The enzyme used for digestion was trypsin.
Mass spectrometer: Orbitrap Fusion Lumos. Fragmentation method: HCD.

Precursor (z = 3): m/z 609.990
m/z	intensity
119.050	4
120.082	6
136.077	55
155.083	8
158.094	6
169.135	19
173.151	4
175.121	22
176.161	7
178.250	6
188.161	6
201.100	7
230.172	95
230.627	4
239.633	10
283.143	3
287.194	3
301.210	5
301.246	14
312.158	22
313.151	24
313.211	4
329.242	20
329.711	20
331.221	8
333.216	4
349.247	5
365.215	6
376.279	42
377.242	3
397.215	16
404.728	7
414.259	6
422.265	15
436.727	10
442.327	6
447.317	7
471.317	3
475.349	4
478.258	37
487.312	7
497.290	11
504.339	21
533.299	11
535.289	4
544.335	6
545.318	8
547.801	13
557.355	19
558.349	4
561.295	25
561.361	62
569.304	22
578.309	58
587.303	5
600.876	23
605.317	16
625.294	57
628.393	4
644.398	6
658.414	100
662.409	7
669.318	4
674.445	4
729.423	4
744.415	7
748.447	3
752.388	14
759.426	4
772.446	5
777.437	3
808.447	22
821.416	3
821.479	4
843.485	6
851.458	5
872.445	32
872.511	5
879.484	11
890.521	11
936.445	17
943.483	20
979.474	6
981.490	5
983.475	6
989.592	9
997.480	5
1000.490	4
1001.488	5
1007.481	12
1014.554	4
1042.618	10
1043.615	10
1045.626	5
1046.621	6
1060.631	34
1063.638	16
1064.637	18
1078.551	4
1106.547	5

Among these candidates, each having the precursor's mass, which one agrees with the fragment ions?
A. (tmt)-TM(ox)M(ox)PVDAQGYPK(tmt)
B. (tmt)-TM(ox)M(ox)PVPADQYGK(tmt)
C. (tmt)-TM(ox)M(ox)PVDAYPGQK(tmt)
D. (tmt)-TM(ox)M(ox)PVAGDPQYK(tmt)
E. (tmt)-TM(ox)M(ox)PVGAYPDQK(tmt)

Result: C, (tmt)-TM(ox)M(ox)PVDAYPGQK(tmt).

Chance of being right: 0.99
Fragment matches:
mz,ion
376.279,y1
504.339,y2
561.361,y3
658.414,y4
329.711,y4++
821.479,y5
331.221,b1
478.258,b2
625.294,b3
821.416,b5
936.445,b6
1007.481,b7
487.312,y2-NH3
544.335,y3-NH3
414.259,b2-CH4SO
561.295,b3-CH4SO
872.445,b6-CH4SO
943.483,b7-CH4SO
1106.547,b8-CH4SO
283.143,int PGQ
312.158,int PVD
136.077,immonium Y
230.172,cleaved tag